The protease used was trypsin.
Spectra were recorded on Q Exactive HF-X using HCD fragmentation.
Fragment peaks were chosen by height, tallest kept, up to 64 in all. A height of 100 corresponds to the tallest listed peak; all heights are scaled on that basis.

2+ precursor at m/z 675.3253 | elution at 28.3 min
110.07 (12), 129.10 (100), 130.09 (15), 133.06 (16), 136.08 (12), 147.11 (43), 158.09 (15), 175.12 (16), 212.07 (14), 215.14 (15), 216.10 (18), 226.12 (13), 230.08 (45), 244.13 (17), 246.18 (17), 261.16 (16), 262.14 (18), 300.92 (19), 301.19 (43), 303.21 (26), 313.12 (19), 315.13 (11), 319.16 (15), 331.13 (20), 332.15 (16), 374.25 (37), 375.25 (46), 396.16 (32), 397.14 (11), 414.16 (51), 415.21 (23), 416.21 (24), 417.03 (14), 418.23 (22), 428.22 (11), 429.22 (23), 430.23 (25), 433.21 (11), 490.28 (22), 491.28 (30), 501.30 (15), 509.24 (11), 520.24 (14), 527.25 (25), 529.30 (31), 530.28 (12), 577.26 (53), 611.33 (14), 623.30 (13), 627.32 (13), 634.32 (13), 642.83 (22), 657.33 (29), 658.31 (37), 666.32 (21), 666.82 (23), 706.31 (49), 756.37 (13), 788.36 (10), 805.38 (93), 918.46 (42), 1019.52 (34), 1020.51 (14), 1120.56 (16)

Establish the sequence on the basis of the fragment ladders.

A neutral mass of 1348.636 Da follows from the precursor at m/z 675.3253 with charge 2+.

We read the y series from the C-terminus, starting from water plus a proton (19.018):
y1 133.06: +114.04 = N
y2 261.16: +128.10 = K
y4 433.21: +172.05 = possibly D + G (order not shown)
y5 520.24: +87.03 = S
y6 577.26: +57.02 = G
y7 706.31: +129.05 = E
y8 805.38: +99.07 = V
y9 918.46: +113.08 = L/I
y10 1019.52: +101.06 = T
y11 1120.56: +101.04 = T
How far from the last y ion to MH+? 229.08 = possibly D + N (order not shown)

In the b series, reading runs from the N-terminus and begins at a proton (1.007):
b2 230.08: +229.07 = possibly D + N (order not shown)
b3 331.13: +101.05 = T

From these steps alone: (229.07 Da)TTLVEGS(172.05 Da)KN. Leu and Ile weigh the same, so both are written L.

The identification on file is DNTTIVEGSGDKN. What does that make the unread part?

229.07 Da is DN, whose residues add up to 229.070.
172.05 Da is GD, whose residues add up to 172.048.
The peptide's calculated mass is 1348.611 Da.

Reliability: 0.99
Identified fragments: y1 = 133.06, b2-18 = 212.07, b2 = 230.08, y2-17 = 244.13, y2 = 261.16, b3-18 = 313.12, b3 = 331.13, y4 = 433.21, y5 = 520.24, b5-18 = 527.25, y6 = 577.26, p-18^2+ = 666.32, p-18^2+ 13C = 666.82, y7 = 706.31, y8-17 = 788.36, y8 = 805.38, y9 = 918.46, y10 = 1019.52, y11 = 1120.56